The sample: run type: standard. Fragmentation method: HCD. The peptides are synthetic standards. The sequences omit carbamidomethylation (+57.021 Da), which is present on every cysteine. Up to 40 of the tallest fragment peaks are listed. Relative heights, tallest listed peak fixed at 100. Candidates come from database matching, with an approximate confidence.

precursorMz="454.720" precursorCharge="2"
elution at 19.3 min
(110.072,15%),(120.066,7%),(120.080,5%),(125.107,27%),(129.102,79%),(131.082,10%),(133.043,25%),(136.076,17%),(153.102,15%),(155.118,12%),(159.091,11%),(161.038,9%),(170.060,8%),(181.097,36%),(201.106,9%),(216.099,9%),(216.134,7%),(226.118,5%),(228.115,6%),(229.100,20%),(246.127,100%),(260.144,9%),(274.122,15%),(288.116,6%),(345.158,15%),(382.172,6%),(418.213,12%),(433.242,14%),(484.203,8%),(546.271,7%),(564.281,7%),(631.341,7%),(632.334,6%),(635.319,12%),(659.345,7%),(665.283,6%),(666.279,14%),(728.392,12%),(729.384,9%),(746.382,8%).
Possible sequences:
- CLAMKSQA | 0.90
Modified residues: only the fixed ones
Chemical formula: C36H65N11O12S2
Calculated monoisotopic mass: 907.4256 Da
Matched intensity: 35%
Precursor neutral mass: 907.425 Da
Peak annotations: a1+ at 133.04, a2+ at 246.13, b2+ at 274.12, y3-NH3+ at 288.12, b3+ at 345.16, AMKS internal at 418.21, y4+ at 433.24, y5-H2O+ at 546.27, y5+ at 564.28, y6+ at 635.32